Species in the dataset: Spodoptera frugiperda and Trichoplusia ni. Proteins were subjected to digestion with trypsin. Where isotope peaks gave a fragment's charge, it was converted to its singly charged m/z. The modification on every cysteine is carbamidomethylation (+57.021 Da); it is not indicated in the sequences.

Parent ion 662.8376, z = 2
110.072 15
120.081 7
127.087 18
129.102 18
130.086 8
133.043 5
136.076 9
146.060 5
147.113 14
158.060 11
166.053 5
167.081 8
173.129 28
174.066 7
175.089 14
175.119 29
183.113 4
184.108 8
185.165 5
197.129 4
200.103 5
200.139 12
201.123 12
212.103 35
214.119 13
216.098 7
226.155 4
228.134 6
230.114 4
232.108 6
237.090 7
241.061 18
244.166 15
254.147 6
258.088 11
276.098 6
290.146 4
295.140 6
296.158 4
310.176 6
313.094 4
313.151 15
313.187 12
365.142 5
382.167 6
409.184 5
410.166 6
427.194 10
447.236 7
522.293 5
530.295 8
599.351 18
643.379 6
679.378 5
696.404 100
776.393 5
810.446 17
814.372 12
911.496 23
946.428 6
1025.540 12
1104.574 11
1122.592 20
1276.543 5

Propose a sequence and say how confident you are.
- AMPNTNPPVIDR - firm, 99%

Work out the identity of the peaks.
y6 at 696.404, y1 at 175.119, y8 at 911.496, y10 at 1122.592, y5 at 599.351, y7 at 810.446, int(PNT) at 313.151, a2 at 175.089, y9 at 1025.540, y10-H2O at 1104.574, int(PNTN) at 427.194, int(PNT-H2O) at 295.140, y6-NH3 at 679.378, int(PPVID) at 522.293, y2 at 290.146

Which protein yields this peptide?
Beta-galactosidase (SFRICE_014378, A0A2H1WN59, Spodoptera frugiperda), residues 2212 to 2223 (other genes whose proteins hold it: 2).

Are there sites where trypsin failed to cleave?
No missed cleavages.

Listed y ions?
y1, y2, y5, y6, y7, y8, y9 and y10.